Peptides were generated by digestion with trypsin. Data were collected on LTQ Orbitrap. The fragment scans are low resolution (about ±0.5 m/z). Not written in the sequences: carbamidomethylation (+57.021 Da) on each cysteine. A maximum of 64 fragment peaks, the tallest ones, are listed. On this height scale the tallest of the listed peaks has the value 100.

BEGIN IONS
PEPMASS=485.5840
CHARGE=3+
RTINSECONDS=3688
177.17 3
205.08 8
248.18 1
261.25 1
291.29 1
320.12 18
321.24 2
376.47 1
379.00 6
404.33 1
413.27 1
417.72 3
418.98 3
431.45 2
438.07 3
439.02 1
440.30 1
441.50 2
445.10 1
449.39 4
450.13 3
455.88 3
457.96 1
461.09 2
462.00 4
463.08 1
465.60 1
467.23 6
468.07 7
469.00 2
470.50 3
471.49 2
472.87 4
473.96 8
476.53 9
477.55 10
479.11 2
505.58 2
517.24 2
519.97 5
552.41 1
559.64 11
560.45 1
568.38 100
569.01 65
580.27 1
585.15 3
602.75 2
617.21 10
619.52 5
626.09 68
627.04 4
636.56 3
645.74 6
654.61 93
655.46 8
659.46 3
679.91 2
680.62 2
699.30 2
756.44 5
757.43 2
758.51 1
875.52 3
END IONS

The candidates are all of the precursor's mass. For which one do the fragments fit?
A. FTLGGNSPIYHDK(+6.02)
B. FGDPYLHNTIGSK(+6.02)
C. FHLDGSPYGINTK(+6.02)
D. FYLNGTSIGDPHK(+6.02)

B. In terms of matched b and y ions, the counts are 4 for A, 10 for B, 2 for C and 2 for D.

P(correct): 98%
Matched peaks:
| m/z | ion |
|---|---|
| 568.38 | y10(2+) |
| 654.61 | y12(2+) |
| 626.09 | y11(2+) |
| 320.12 | b3 |
| 559.64 | y10-H2O(2+) or y10-NH3(2+) |
| 617.21 | y11-H2O(2+) or y11-NH3(2+) |
| 205.08 | b2 |
| 519.97 | y9(2+) |
| 472.87 | b8(2+) |
| 177.17 | a2 |
| 875.52 | y8 |